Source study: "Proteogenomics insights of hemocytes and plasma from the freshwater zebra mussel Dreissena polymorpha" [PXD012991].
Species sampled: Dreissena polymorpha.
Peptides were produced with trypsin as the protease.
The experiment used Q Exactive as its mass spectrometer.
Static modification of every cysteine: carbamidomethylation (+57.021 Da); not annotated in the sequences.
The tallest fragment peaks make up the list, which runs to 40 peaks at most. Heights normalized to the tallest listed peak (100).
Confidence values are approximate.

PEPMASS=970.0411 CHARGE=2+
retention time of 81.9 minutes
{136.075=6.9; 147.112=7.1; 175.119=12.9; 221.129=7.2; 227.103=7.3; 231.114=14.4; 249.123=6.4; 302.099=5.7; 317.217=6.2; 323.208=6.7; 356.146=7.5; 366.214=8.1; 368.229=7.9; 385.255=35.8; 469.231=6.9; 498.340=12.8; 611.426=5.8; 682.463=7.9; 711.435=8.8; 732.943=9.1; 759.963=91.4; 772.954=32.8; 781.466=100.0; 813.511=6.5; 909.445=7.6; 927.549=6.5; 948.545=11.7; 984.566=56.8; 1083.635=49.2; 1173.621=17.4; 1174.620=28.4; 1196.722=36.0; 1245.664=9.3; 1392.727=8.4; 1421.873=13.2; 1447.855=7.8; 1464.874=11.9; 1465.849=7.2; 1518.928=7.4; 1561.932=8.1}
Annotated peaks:
175.119: y1 +R
385.255: y3 +PL
498.340: y4 +L
611.426: y5 +L
682.463: y6 +A
813.511: y7 +M
927.549: y8 +N
984.566: y9 +G
1083.635: y10 +V
1196.722: y11 +L
1464.874: y13 +PK(carb)
732.943: y13++
1561.932: y14 +P
781.466: y14++
249.123: b2 +FT
368.229: y3-NH3
1447.855: y13-NH3
772.954: y14-NH3++
231.114: b2-H2O
221.129: a2
227.103: internal EP
366.214: internal PPK(carb)
Interpretation: FTEPPK(carb)LVGNMALLPLR (fairly high)
Modified residues: carbamylation on K6 | Elemental formula: C89H147N23O23S | Calculated monoisotopic mass: 1938.0761 Da | Error: -4.4 ppm | Share of listed intensity explained: 64% | Precursor neutral mass: 1938.068 Da | Order not fixed by the main ion series: F1-T2, P5-K6, P15-L16